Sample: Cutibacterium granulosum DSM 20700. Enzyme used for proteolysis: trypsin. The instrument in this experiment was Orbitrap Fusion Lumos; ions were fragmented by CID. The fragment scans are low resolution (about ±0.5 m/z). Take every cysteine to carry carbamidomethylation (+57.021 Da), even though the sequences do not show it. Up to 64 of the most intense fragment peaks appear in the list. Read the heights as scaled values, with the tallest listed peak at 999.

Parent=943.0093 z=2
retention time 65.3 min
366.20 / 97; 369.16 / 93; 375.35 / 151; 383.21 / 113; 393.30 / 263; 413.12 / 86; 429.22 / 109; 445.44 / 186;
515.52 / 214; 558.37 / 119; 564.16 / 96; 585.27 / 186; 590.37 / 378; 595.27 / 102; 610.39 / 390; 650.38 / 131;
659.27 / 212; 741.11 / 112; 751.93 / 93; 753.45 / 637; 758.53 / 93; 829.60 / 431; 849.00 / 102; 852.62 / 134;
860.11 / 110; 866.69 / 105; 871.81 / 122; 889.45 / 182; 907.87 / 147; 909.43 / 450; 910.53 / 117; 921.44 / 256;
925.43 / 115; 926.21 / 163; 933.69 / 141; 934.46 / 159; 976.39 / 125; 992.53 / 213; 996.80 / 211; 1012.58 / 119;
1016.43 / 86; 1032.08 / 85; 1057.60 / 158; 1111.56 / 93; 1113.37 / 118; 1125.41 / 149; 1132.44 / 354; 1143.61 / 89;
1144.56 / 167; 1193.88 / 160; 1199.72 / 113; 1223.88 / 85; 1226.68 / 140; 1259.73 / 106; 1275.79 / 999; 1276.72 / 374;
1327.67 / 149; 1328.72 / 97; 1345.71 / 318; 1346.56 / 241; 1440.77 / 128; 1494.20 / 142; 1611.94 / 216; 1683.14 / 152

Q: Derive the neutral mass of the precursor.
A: 1884.004 Da, obtained as 2 × (m/z − 1.00728).

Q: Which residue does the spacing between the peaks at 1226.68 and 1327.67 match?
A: They sit 100.99 apart, and that matches threonine (T) (residue mass 101.05).

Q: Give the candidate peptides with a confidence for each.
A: [Gln->pyro-Glu]-QITGARPWYAVTIGNVR [near certain]

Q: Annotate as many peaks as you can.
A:
366.20,b4-NH3
383.21,b4
445.44,y4
558.37,y5
610.39,b6
751.93,y13^2+
758.53,y7
829.60,y8
992.53,y9
1226.68,b11
1275.79,y11
1276.72,y11 iso1
1327.67,b12
1328.72,b12 iso1
1440.77,b13
1611.94,b15